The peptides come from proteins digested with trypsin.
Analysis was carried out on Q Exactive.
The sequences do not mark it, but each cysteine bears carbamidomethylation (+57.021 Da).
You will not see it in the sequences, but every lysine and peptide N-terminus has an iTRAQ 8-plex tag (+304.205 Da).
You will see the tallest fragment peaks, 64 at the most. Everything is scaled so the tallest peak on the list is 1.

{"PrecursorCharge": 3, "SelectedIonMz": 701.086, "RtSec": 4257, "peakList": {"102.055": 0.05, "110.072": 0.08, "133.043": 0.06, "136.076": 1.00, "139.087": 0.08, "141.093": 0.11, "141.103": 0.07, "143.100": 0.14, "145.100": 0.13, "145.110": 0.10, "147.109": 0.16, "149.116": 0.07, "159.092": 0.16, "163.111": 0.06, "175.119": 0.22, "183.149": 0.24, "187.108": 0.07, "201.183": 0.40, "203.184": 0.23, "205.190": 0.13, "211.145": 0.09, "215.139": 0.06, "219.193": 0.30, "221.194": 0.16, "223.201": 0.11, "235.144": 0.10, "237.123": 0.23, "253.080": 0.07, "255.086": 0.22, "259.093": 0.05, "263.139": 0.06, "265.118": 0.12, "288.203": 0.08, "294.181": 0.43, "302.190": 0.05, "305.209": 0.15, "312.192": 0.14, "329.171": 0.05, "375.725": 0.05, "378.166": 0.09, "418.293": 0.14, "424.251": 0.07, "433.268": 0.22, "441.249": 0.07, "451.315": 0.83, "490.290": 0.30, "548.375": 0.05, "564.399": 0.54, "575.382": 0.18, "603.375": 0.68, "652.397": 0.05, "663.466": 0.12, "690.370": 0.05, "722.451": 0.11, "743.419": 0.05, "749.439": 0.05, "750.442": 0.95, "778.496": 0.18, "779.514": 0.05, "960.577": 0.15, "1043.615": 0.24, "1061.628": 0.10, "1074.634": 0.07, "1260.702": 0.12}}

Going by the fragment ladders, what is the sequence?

Given a precursor m/z of 701.086 and a charge of 3+, the neutral mass equals 2100.236 Da.

y series from the C-terminal end, starting value H2O + H+ (19.018):
y1 451.315: +432.297 = K(+304.21)
y2 564.399: +113.084 = L/I
y3 663.466: +99.067 = V
y4 778.496: +115.030 = D
From the end of the y ladder to the whole peptide (MH+): 1322.75 = a gap (residues unknown)

b-ion series, N-terminus onward, starting at 1.007 (a proton):
b1 433.268: +432.261 = Q with the terminal +304.21
b2 490.290: +57.022 = G
b3 603.375: +113.085 = L/I
b4 750.442: +147.067 = F
b6 960.577: +210.135 = a gap that fits L/I + P (order open)
b7 1061.628: +101.051 = T

Between the cleavages of b 1061.628 and y 778.496, by the precursor mass: 262.13 = a gap that fits V + Y (order open)

Reading, N- to C-terminus: QGLF{210.135}T{262.13}DVLK (unresolved stretches are given as masses). Each L may be isoleucine.

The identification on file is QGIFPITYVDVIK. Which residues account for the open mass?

PI weighs 210.137, for the gap of 210.135.
YV weighs 262.132, for the gap of 262.13.
Whole peptide: calculated 2100.244 Da, measured 2100.236.

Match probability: 0.99
Labelled peaks: 451.315 y1 | 564.399 y2 | 663.466 y3 | 778.496 y4 | 433.268 b1 | 490.290 b2 | 603.375 b3 | 750.442 b4 | 960.577 b6 | 1061.628 b7 | 1043.615 b7-H2O | 575.382 a3 | 722.451 a4 | 183.149 PI-CO internal | 211.145 PI internal | 215.139 IT internal | 235.144 YV-CO internal | 237.123 TY-CO internal | 263.139 YV internal | 265.118 TY internal | 294.181 PIT-H2O internal | 312.192 PIT internal | 378.166 YVD internal | 136.076 imm Y | 305.209 tag ion